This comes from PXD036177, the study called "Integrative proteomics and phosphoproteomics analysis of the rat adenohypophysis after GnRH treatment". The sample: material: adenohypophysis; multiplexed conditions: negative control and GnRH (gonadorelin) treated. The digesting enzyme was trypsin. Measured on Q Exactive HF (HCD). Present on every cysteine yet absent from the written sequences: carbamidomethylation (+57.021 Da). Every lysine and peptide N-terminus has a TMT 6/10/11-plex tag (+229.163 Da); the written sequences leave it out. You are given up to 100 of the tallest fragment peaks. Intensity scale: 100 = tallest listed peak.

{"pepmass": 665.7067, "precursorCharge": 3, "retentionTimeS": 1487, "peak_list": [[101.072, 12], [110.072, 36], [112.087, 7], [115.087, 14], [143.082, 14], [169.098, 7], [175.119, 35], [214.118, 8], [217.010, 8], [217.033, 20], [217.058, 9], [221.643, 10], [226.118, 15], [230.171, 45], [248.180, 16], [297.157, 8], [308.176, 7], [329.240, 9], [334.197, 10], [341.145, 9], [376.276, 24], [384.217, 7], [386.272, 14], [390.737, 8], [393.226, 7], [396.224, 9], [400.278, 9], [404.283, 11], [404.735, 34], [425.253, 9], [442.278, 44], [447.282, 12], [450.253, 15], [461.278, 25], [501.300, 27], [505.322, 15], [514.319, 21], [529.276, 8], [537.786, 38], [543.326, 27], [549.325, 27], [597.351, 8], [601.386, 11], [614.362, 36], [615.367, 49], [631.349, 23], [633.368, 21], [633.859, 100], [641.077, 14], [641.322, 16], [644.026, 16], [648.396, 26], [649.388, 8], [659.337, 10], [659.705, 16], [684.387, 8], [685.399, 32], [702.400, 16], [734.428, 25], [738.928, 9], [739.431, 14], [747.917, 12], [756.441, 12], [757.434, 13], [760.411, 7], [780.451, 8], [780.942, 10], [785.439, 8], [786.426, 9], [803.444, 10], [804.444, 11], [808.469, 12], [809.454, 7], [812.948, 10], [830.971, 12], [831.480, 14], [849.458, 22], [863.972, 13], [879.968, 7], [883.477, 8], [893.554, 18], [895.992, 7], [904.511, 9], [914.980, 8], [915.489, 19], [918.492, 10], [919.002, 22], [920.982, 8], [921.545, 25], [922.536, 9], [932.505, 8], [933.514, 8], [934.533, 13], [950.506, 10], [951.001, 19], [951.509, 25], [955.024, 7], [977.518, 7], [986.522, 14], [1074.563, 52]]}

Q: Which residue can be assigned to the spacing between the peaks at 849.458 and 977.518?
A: The gap comes to 128.060. The residue that fits is glutamine (Q), residue mass 128.059.

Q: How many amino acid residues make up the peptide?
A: Number of residues: 13.

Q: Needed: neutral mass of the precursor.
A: Result 1994.098 Da; calc: (m/z − 1.00728) × 3.

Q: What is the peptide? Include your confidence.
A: RN(deam)GLHLPQDTQEK - 99%

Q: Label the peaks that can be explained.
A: 1074.56 -> y7 | 615.37 -> y3-H2O | 230.17 -> tag ion | 537.79 -> y7²⁺ | 110.07 -> immonium H | 404.74 -> b5²⁺ | 501.30 -> b2 | 461.28 -> b6²⁺ | 921.55 -> b6 | 734.43 -> y4 | 376.28 -> y1 | 631.35 -> b9²⁺ | 849.46 -> y5 | 633.37 -> y3 | 893.55 -> a6 | 659.71 -> parent-H2O³⁺ | 505.32 -> y2 | 386.27 -> b1 | 101.07 -> immonium Q | 747.92 -> y11²⁺ | 808.47 -> b5 | 904.51 -> b6-NH3 | 341.15 -> internal-PQD | 396.22 -> b5-NH3²⁺ | 529.28 -> y7-NH3²⁺ | 977.52 -> y6 | 112.09 -> immonium R-NH3

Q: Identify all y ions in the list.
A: y1, y2, y3, y4, y5, y6, y7 and y11.

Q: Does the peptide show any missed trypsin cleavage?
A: Total missed: 1 (after R1).